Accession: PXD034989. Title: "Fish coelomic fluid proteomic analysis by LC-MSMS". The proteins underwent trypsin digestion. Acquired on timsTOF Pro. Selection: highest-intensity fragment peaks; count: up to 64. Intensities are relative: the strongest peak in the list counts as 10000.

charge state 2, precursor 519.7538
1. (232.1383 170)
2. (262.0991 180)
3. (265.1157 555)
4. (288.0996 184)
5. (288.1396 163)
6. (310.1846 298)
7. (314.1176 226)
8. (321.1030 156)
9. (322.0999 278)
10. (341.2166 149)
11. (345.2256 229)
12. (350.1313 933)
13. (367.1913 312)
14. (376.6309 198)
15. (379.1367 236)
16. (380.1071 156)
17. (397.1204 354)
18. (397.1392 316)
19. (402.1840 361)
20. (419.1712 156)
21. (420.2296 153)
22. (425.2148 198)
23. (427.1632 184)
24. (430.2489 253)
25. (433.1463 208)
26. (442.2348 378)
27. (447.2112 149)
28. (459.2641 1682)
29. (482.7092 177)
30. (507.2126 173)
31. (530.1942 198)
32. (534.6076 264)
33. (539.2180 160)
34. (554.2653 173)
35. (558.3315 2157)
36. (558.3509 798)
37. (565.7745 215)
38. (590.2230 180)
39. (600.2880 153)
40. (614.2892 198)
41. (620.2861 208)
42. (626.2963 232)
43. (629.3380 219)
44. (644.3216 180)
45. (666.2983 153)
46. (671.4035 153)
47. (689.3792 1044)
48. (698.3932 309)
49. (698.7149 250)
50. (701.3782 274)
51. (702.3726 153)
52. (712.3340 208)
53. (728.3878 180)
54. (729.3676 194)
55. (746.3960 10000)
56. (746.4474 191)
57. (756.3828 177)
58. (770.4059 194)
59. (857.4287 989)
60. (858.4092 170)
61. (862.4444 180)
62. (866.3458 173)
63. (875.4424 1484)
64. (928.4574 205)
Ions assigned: 232.1383 is y2 | 265.1157 is a2 | 345.2256 is y3 | 350.1313 is b3 | 442.2348 is y4-17 | 459.2641 is y4 | 558.3315 is y5 | 689.3792 is y6 | 729.3676 is y7-17 | 746.3960 is y7 | 857.4287 is y8-18 | 858.4092 is y8-17 | 875.4424 is y8
Suggested sequence: YEGMVNIGR
How sure: 0.99
PTMs: none; Formula: C44H71N13O14S; Calculated mass: 1037.4964 Da; Error: -3.2 ppm; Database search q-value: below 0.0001; Observed mass: 1037.493 Da